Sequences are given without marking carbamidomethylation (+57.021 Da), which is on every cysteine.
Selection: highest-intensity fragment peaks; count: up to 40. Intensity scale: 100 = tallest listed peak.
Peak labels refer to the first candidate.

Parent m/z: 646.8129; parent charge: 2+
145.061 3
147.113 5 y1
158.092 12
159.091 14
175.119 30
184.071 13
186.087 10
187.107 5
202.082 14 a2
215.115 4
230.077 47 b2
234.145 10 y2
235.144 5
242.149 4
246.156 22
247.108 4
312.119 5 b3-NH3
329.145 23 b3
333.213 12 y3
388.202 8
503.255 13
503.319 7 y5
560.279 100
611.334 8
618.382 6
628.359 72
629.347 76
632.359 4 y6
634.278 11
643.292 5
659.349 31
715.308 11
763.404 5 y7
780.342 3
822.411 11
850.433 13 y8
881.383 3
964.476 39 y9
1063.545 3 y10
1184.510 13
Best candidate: NDVNSMEGIVSK
Match confidence: 0.99
PTMs: none
Molecular formula: C52H89N15O21S
Monoisotopic mass: 1291.6078 Da
Error: +2.7 ppm
Matched intensity: 27%
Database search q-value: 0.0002
Protein's organism: Caenorhabditis elegans
Order not fixed by the main ion series: N1-D2, G8-I9

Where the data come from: The origin of the sample is Caenorhabditis elegans. Conditions of this sample: material: whole worm lysate, RNA bait pulldown; time: gravid adult; medium: NGM plates with E. coli HB101. The digesting enzyme was trypsin. Measurements were performed with Q Exactive as the instrument. Charge deconvolution was applied to those fragments whose charge was readable.